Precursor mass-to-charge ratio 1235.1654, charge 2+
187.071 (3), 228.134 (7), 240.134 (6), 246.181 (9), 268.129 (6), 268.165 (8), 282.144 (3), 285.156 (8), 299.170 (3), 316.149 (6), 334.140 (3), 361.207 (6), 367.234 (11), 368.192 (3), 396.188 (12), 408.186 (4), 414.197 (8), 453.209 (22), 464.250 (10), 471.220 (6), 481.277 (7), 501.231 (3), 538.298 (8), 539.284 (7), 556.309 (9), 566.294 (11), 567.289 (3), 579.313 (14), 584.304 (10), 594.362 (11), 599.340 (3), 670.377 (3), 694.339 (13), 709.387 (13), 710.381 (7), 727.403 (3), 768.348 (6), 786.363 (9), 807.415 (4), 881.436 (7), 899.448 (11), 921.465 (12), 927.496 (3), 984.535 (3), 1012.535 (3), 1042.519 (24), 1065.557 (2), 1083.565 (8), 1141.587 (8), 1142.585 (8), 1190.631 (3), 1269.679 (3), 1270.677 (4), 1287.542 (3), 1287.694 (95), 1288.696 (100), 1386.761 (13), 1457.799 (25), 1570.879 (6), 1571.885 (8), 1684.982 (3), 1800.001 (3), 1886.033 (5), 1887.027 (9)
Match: Q[+0.9840]GVQGISDLIAVPGLVNLDFADVK
Assignment confidence: 0.98
Could also be: none found
Formula: C111H181N27O36
Calculated mass: 2468.3163 Da
Error: -0.0 ppm
Share of listed intensity explained: 80%
Bond coverage: 15 of 23
From protein: Cell division protein FtsZ (ftsZ, A3DCK4)
Protein's organism: Acetivibrio thermocellus
Residues the ladder does not order: Q1-G2, V3-Q4, S7-D8, G14-V16, N17-L18, F20-A21, V23-K24
Peak assignments: 187.071 [b2], 228.134 [VQ internal], 246.181 [y2], 268.129 [b3-H2O], 268.165 [AVP internal], 285.156 [GVQ internal], 299.170 [QGI internal], 316.149 [ISD internal], 334.140 [DFA internal], 361.207 [y3], 367.234 [VPGL internal], 396.188 [b4-H2O], 414.197 [b4], 453.209 [b5-H2O], 471.220 [b5], 481.277 [PGLVN internal], 556.309 [a6], 566.294 [b6-H2O], 579.313 [y5], 584.304 [b6], 594.362 [PGLVNL internal], 694.339 [y6], 768.348 [b8-H2O], 786.363 [b8], 881.436 [b9-H2O], 899.448 [b9], 921.465 [y8], 984.535 [a10], 1012.535 [b10], 1065.557 [b11-H2O], 1083.565 [b11], 1190.631 [y11], 1269.679 [y12-H2O], 1270.677 [y12-NH3], 1287.694 [y12], 1288.696 [y12 13C], 1386.761 [y13], 1457.799 [y14], 1570.879 [y15], 1571.885 [y15 13C], 1886.033 [y18], 1887.027 [y18 13C]

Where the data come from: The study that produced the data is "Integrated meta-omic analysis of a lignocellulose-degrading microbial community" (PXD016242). Sample conditions: organism: SEM1b microbial consortium (Ruminiclostridium thermocellum, Coprothermobacter proteolyticus, Methanothermobacter thermautotrophicus and others); material: cells from culture; medium: spruce cellulose medium; time: 13 h. Digestion: trypsin. Spectra were recorded on Q Exactive using HCD fragmentation.